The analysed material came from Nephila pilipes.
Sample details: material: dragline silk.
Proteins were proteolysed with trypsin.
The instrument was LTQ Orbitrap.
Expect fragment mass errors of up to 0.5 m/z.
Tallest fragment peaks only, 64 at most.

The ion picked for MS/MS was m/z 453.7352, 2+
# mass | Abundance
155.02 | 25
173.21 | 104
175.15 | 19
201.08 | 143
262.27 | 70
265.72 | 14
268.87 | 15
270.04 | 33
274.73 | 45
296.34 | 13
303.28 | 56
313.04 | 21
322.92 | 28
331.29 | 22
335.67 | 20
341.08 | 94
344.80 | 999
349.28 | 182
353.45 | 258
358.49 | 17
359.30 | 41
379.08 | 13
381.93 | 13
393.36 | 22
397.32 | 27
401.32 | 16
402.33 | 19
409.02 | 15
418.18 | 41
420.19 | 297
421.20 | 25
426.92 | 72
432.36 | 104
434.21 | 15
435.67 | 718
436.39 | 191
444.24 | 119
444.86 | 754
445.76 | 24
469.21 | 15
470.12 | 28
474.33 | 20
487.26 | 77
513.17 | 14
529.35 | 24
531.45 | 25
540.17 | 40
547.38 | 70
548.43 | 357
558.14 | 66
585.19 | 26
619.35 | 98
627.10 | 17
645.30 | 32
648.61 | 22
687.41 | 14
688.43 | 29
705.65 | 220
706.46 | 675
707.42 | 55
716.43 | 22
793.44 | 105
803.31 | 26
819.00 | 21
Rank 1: LSSAQASSR [near certain]
Modified residues: none | Formula: C35H63N13O15 | Matched intensity: 63% | Backbone bonds with an ion: 7 of 8 | Protein match: Minor ampullate spidroin 1B variant 1 (MiSp1B1, A0A8X6QUB8) | Protein positions: 851-859 | Protein's organism: Nephila pilipes | Order not fixed by the main ion series: S8-R9
Identified fragments: 344.80 [y7-H2O++] | 444.86 [precursor-H2O++] | 706.46 [y7] | 548.43 [y5] | 420.19 [y4] | 349.28 [y3] | 201.08 [b2] | 793.44 [y8] | 173.21 [a2] | 619.35 [y6] | 341.08 [b4-H2O] | 487.26 [b5] | 262.27 [y2] | 707.42 [y7 isotope] | 274.73 [y5++] | 359.30 [b4] | 540.17 [b6-H2O] | 270.04 [b3-H2O] | 645.30 [b7] | 688.43 [y7-H2O] | 397.32 [y8++] | 421.20 [y4 isotope]